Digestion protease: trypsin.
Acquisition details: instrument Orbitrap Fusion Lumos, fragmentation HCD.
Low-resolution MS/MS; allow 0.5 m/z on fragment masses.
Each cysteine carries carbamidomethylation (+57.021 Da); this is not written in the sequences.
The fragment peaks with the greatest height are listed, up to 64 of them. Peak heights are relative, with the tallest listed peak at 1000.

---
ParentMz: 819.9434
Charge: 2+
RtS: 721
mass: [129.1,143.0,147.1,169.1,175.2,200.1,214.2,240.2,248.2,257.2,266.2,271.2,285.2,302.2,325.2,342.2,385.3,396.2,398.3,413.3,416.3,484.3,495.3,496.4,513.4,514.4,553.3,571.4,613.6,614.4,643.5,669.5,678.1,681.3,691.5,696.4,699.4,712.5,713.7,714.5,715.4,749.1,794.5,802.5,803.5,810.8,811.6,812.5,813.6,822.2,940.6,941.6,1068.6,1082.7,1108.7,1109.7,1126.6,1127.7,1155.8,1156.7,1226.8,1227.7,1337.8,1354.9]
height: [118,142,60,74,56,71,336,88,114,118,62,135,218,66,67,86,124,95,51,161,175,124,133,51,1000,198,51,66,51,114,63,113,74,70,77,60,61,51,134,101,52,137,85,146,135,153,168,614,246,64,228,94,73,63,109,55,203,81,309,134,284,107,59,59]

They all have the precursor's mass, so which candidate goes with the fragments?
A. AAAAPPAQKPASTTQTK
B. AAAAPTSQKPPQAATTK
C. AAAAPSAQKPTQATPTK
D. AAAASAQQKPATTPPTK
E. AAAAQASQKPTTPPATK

The peptide is AAAAQASQKPTTPPATK (E). Looking at matched b and y ions, we get 10 for A, 14 for B, 11 for C, 16 for D and 25 for E.

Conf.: 99%
Ions assigned:
m/z 147.1: y1
m/z 248.2: y2
m/z 416.3: y4
m/z 513.4: y5
m/z 614.4: y6
m/z 715.4: y7
m/z 812.5: y8
m/z 940.6: y9
m/z 1068.6: y10
m/z 1155.8: y11
m/z 1226.8: y12
m/z 1354.9: y13
m/z 678.1: y13^2
m/z 713.7: y14^2
m/z 749.1: y15^2
m/z 143.0: b2
m/z 214.2: b3
m/z 285.2: b4
m/z 413.3: b5
m/z 484.3: b6
m/z 571.4: b7
m/z 699.4: b8
m/z 1126.6: b12
m/z 129.1: y1-H2O
m/z 302.2: y3-NH3
m/z 398.3: y4-H2O
m/z 495.3: y5-H2O
m/z 794.5: y8-H2O
m/z 1337.8: y13-NH3
m/z 396.2: b5-NH3
m/z 553.3: b7-H2O
m/z 681.3: b8-H2O
m/z 1108.7: b12-H2O
m/z 257.2: a4
m/z 385.3: a5
m/z 810.8: precursor-H2O^2
m/z 514.4: y5+i
m/z 813.6: y8+i
m/z 941.6: y9+i
m/z 1127.7: b12+i
m/z 1156.7: y11+i
m/z 1227.7: y12+i